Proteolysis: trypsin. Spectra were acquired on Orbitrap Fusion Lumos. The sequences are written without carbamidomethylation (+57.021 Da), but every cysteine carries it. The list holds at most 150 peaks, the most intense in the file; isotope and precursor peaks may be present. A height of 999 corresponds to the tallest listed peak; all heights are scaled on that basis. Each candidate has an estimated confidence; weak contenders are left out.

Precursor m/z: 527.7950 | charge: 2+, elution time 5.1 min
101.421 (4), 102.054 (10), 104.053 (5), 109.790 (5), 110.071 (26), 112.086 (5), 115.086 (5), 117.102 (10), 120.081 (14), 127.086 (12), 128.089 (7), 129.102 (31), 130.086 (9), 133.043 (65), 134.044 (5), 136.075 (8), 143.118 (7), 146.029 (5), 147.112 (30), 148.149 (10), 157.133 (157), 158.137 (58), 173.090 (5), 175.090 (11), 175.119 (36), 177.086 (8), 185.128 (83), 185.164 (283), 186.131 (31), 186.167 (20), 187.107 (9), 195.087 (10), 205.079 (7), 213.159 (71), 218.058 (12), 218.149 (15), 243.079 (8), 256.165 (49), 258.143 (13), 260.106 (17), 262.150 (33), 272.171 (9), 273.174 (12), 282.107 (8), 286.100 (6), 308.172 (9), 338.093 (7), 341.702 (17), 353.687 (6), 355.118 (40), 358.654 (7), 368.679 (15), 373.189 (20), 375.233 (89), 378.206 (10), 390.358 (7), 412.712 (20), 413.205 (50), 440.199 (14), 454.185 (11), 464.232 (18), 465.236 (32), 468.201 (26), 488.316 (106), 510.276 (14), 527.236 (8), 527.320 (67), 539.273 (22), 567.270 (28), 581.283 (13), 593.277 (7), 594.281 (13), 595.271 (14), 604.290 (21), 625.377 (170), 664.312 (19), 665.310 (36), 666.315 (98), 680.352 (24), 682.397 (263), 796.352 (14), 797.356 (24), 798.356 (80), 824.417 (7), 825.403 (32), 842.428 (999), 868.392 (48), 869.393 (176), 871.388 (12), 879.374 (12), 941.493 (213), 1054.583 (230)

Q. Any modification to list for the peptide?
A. No modifications to list.

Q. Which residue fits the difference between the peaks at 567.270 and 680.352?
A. The gap amounts to 113.082; the matching residue is leucine or isoleucine (L/I) at residue mass 113.084.

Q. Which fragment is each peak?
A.
175.119 y1
262.150 y2
375.233 y3
488.316 y4
625.377 y5
682.397 y6
341.702 y6(2+)
842.428 y7
941.493 y8
213.159 b2
373.189 b3
567.270 b5
680.352 b6
824.417 y7-H2O
825.403 y7-NH3
412.712 y7-H2O(2+)
413.205 y7-NH3(2+)
185.164 a2
539.273 a5
1054.583 precursor
195.087 internal GH
218.058 internal CG
260.106 internal VC
308.172 internal GHI
355.118 internal CGH
454.185 internal VCGH
468.201 internal CGHI
110.071 imm. H
112.086 imm. R-NH3
133.043 imm. C(cam)
186.167 a2+i

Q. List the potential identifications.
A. LVCGHIISR
Posterior probability: 99%
Lower-ranked matches: n/a

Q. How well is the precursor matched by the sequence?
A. The m/z should be 527.7949 in theory, so the error is +0.1 ppm.